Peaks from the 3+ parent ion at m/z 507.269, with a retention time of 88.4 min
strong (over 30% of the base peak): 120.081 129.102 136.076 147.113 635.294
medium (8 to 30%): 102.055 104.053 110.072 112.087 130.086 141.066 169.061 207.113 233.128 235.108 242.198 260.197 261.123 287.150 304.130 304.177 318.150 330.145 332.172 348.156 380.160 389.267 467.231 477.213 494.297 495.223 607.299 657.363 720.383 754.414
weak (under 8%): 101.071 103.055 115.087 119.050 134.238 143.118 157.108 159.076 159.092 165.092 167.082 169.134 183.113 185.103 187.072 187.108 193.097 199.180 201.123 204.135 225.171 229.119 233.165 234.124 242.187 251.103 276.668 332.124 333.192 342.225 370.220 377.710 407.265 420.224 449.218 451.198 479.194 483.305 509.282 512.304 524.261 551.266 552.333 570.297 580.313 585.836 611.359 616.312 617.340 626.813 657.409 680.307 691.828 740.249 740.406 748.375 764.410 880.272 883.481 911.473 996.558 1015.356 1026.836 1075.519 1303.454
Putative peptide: EGYFRIPYSFIK (prob. 99%)
Molecular formula: C75H106N16O18
Monoisotopic mass: 1518.7871 Da
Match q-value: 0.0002
Species: Mus musculus
Order not shown by the fragments: E1-G2, R5-I6
Fragment assignments: 136.076 = imm(Y), 120.081 = imm(F), 635.294 = b5-H2O, 147.113 = y1, 129.102 = y1-H2O, 130.086 = y1-NH3, 754.414 = y6, 112.087 = imm(R-NH3), 260.197 = y2, 494.297 = y4, 102.055 = a1, 261.123 = internal-PY, 233.128 = internal-PY-CO, 169.061 = b2-H2O, 348.156 = internal-PYS, 235.108 = internal-SF, 304.177 = internal-FR, 657.363 = y5, 330.145 = internal-PYS-H2O, 207.113 = internal-SF-CO, 318.150 = b5-H2O²⁺, 495.223 = internal-PYSF, 512.304 = y8²⁺, 407.265 = y3, 585.836 = y9²⁺, 748.375 = b6-H2O, 332.124 = b3-H2O, 479.194 = b4-H2O, 187.072 = b2, 242.187 = y2-H2O, 159.076 = a2, 524.261 = internal-GYFR, 377.710 = y6²⁺, 251.103 = internal-YS, 204.135 = y3²⁺

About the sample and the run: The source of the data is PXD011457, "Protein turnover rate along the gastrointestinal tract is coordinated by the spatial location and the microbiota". The specimen is from Mus musculus. Experimental condition: fraction: SAX fraction pH 3. Enzyme used for proteolysis: trypsin. Method used for fragmentation: HCD.